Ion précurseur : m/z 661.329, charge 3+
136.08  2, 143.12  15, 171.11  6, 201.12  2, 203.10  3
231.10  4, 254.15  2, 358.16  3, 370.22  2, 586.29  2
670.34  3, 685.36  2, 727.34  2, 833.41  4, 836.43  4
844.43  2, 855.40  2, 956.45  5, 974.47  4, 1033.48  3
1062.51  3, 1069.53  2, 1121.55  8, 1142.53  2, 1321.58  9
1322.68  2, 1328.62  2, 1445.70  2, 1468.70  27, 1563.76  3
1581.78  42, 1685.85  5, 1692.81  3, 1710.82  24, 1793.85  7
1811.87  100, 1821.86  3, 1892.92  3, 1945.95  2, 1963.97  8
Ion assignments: 370.22 y3 +SQK[+8.0142], 670.34 y5 +WN, 833.41 y6 +Y, 1033.48 y8 +AE, 1468.70 y12, 1581.78 y13 +L, 1710.82 y14 +E, 1811.87 y15 +T, 171.11 b2 +AV, 1563.76 y13-H2O, 1692.81 y14-H2O, 1793.85 y15-H2O, 1892.92 y16-H2O, 254.15 b3-H2O, 143.12 a2, 201.12 int VT, 203.10 int TE-CO, 231.10 int TE, 136.08 imm. Y
Matches: {"AVTELGR[+10.0083]PDAEYWNSQK[+8.0142]": 0.99}
PTMs: a heavy SILAC label on R7 and a heavy SILAC label on K17 | Elemental formula: C74[13C]12H130N18[15N]6O29 | Explained intensity: 78% | Bonds covered: 8 of 16 | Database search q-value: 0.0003 | Observed mass: 1980.965 Da | Residues whose order the peaks leave open: A1-V2, G6-D9, A10-E11, W13-N14, S15-K17

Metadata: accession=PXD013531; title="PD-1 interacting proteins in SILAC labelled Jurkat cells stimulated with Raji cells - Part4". Taxonomy: Homo sapiens. Sample conditions: strain: Jurkat T cells with heavy-labelled Raji B cells; material: PD-1-OST affinity-purified complexes from cell lysate; extract: Strep-Tactin affinity purification. The digest was prepared with trypsin. For these measurements the instrument was Orbitrap Fusion Lumos. Note that fragments of known charge are reported as if singly charged.